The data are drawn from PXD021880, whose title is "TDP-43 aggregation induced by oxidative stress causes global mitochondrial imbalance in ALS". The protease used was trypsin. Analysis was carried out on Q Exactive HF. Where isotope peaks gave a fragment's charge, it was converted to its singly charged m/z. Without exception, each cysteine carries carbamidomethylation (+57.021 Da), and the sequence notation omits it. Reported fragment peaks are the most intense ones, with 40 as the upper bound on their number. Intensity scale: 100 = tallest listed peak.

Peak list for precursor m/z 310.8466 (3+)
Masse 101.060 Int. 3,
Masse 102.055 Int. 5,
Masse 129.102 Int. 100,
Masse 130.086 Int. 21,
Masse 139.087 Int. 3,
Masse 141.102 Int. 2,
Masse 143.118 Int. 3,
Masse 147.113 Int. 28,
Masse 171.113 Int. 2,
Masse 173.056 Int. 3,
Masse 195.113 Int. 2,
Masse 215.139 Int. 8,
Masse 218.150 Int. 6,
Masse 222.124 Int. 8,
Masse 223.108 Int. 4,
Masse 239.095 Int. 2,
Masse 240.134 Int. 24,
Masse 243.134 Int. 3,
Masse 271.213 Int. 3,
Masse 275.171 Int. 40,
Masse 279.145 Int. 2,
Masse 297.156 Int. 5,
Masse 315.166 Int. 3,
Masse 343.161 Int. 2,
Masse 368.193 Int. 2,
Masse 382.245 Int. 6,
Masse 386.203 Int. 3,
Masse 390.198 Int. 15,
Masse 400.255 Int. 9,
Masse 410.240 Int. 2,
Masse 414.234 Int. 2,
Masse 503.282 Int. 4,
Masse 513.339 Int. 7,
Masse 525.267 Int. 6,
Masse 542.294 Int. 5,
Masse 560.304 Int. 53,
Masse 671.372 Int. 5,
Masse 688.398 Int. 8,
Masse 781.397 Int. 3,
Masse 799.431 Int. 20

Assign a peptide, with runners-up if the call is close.
LEKGLDGAK (prob. 0.99)

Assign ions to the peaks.
- 102.055: immonium E
- 129.102: y1-H2O
- 130.086: y1-NH3
- 143.118: internal GL-CO
- 147.113: y1
- 171.113: internal GL
- 173.056: internal DG
- 215.139: a2
- 218.150: y2
- 243.134: b2
- 275.171: y3
- 297.156: internal EKG-H2O
- 315.166: internal EKG
- 343.161: internal GLDG
- 390.198: y4
- 410.240: b4-H2O
- 414.234: internal KGLD
- 503.282: y5
- 542.294: y6-H2O
- 560.304: y6
- 671.372: y7-NH3
- 688.398: y7
- 799.431: y8-H2O

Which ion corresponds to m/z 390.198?
m/z 390.198 is identified as y4, representing the last 4 residues (DGAK), charge 1+.

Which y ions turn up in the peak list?
y1, y2, y3, y4, y5, y6 and y7.

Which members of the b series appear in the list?
b2.